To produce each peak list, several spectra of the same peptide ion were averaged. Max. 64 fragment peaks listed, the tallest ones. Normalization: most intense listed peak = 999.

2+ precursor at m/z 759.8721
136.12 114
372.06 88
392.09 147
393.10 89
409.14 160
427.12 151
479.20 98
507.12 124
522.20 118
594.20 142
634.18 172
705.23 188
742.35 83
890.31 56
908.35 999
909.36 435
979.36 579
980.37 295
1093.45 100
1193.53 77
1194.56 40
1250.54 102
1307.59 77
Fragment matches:
  908.35 y9+
  979.36 y10+
  1193.53 y12+
  1250.54 y13+
  1307.59 y14+
  427.12 b5+
  634.18 y7-NH3+
  890.31 y9-H2O+
  409.14 b5-H2O+
  522.20 b6-H2O+
  594.20 b7-NH3+ or y6+
  136.12 Y immonium
  909.36 y9+ isotope
  980.37 y10+ isotope
  1194.56 y12+ isotope
Plausible peptides: {"NPGGTIAPC[Carbamidomethyl]GGYVAGK": 0.90}
Molecular formula: C65H103N19O21S
Calculated monoisotopic mass: 1517.7297 Da
Intensity explained: 79%

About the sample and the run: Organism(s): Zea mays. Note that fragmentation was by HCD. MS2 resolution: low (0.5 m/z tolerance).